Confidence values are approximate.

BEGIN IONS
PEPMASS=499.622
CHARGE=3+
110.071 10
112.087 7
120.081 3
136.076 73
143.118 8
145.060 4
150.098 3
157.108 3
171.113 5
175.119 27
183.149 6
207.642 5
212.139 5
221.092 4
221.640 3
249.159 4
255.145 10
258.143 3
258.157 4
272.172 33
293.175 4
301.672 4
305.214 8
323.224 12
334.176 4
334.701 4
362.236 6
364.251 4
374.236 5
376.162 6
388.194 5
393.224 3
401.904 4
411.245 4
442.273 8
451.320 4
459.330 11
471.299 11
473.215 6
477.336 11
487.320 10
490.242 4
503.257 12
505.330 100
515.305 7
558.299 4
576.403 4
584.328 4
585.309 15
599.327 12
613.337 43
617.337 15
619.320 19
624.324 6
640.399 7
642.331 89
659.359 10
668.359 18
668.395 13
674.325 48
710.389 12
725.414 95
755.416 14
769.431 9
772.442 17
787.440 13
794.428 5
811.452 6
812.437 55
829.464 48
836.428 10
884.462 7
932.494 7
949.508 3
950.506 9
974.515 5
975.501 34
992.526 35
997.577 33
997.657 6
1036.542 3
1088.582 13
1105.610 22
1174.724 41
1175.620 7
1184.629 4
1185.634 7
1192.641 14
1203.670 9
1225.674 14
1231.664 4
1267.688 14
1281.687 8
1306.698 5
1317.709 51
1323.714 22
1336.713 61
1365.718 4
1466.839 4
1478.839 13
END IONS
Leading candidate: [+304.2071]-SLYGLGSSRPR
Match confidence: 99%
Calculated mass: 1495.8432 Da
Share of listed intensity explained: 54%
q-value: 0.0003
Organism: Mus musculus
Observed mass: 1495.844 Da
Fragment assignments: 175.12 (y1) | 272.17 (y2) | 515.31 (y4) | 258.16 (y4++) | 301.67 (y5++) | 659.36 (y6) | 772.44 (y7) | 829.46 (y8) | 992.53 (y9) | 1105.61 (y10) | 505.33 (b2) | 668.40 (b3) | 725.41 (b4) | 157.11 (y1-H2O) | 255.15 (y2-NH3) | 411.25 (y3-NH3) | 584.33 (y5-H2O) | 585.31 (y5-NH3) | 642.33 (y6-NH3) | 755.42 (y7-NH3) | 811.45 (y8-H2O) | 812.44 (y8-NH3) | 974.52 (y9-H2O) | 975.50 (y9-NH3) | 1088.58 (y10-NH3) | 487.32 (b2-H2O) | 364.25 (a1) | 477.34 (a2) | 640.40 (a3) | 143.12 (internal-GL-CO) | 145.06 (internal-GS) | 171.11 (internal-GL) | 221.09 (internal-YG) | 258.14 (internal-LGS) | 334.18 (internal-LYG) | 388.19 (internal-GSSR) | 112.09 (Imm-R-NH3) | 136.08 (Imm-Y) | 305.21 (cleaved tag)

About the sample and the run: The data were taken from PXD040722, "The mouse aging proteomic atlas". The sample was obtained from Mus musculus. Sample details: strain: C57BL/6J; genotype: wild type; mixed in run: ages 6, 15, 24 and 30 months. Proteins were proteolysed with trypsin. Spectrometer: Orbitrap Fusion Lumos.